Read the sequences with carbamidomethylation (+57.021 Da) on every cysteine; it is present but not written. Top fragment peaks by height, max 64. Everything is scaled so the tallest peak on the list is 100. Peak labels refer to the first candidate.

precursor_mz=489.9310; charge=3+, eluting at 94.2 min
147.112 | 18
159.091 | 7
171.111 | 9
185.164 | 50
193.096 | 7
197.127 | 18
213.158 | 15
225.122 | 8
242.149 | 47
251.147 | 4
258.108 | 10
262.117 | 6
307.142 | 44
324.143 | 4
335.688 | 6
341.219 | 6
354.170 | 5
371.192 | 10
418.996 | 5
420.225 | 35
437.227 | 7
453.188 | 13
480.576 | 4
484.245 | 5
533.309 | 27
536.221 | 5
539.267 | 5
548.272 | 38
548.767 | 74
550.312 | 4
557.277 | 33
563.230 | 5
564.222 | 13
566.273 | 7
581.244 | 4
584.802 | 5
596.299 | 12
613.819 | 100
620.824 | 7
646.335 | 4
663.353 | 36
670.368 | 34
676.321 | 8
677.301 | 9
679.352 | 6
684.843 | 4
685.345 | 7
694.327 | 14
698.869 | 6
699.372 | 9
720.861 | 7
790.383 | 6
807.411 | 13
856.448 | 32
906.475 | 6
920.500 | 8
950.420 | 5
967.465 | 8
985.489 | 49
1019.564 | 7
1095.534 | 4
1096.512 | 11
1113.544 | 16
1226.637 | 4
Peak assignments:
147.112,y1
307.142,y2
420.225,y3
533.309,y4
670.368,y5
335.688,y5²⁺
856.448,y6
985.489,y7
1113.544,y8
557.277,y8²⁺
1226.637,y9
613.819,y9²⁺
663.353,y10²⁺
698.869,y11²⁺
242.149,b3
484.245,y7-H2O²⁺
1095.534,y8-H2O
1096.512,y8-NH3
548.272,y8-H2O²⁺
548.767,y8-NH3²⁺
171.111,int(AV)
185.164,int(VL-CO)
213.158,int(VL)
258.108,int(QE)
324.143,int(WH)
341.219,int(VLQ)
371.192,int(LQE)
437.227,int(WHI)
453.188,int(EWH)
550.312,int(WHIL)
566.273,int(EWHI)
581.244,int(QEWH)
159.091,imm W
699.372,y11²⁺ isotope
Suggested sequence: AAVLQEWHILCK
Certainty: 0.99
Molecular formula: C67H106N18O17S
Calculated mass: 1466.7704 Da
Mass error: +0.5 ppm
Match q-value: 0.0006
Neutral mass: 1466.771 Da
Specificity: one end was not made by the enzyme
Residues whose order the peaks leave open: none

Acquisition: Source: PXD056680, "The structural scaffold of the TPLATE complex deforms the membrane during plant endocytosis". The biological source of the sample is Arabidopsis thaliana. Peptides were generated by digestion with trypsin.